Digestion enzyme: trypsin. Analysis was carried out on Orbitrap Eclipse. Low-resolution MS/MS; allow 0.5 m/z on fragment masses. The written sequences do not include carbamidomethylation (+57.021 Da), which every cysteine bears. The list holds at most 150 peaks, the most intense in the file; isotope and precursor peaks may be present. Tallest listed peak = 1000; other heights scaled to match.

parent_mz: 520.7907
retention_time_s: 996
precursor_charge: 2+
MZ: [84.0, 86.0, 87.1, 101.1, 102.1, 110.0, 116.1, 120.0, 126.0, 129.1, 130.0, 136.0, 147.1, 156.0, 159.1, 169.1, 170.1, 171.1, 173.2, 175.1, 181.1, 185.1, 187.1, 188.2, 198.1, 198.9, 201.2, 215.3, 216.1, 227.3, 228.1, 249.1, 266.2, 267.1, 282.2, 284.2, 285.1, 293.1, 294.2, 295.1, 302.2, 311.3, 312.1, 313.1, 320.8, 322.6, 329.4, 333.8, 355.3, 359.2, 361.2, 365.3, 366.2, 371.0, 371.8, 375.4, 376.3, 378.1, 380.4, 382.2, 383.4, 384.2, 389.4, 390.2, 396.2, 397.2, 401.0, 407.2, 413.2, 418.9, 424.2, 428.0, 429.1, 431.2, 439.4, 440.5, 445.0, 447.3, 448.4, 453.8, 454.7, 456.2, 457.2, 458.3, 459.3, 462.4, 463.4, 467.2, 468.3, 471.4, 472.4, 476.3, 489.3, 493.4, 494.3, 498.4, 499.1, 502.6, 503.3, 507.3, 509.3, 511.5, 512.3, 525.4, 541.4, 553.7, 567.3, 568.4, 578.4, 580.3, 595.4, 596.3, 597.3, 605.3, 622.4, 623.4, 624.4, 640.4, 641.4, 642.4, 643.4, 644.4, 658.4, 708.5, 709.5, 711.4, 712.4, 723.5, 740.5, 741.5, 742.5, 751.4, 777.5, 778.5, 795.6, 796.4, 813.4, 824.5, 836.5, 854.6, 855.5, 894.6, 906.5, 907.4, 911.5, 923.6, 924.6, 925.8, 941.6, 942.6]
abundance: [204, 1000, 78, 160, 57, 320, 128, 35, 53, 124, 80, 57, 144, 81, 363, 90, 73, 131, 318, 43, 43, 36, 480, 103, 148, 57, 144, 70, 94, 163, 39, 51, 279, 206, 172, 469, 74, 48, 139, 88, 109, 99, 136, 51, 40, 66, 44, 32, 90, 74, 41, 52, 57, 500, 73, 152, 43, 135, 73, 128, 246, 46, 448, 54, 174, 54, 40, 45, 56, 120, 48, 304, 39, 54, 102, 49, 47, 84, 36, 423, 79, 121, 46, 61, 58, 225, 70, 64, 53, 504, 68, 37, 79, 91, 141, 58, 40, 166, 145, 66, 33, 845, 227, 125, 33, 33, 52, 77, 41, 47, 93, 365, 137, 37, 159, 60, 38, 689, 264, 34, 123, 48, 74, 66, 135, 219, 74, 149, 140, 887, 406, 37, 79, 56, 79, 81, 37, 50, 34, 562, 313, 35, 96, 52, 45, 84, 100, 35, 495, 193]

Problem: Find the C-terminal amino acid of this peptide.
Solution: That is lysine (K).

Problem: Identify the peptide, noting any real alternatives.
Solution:
#1 VSLTEQVHK (confident)

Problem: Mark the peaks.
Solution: y1+ 147.1; y2+ 284.2; y3+ 383.4; y4+ 511.5; y5+ 640.4; y6+ 741.5; y7+ 854.6; y7++ 428.0; y8+ 941.6; y8++ 471.4; b2+ 187.1; b6+ 658.4; b8+ 894.6; y2-H2O+ 266.2; y3-H2O+ 365.3; y4-NH3+ 494.3; y5-H2O+ 622.4; y6-H2O+ 723.5; y7-H2O+ 836.5; y8-H2O+ 923.6; b2-H2O+ 169.1; b3-H2O+ 282.2; b7-NH3+ 740.5; a2+ 159.1; immonium L/I 86.0; immonium H 110.0; y3+ 13C 384.2; y6+ 13C 742.5; y7+ 13C 855.5; y8+ 13C 942.6

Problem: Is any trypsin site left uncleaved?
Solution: Zero.

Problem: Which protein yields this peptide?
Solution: RNA helicase-1 (TGME49_210370, A0A125YV61), residues 341 to 349.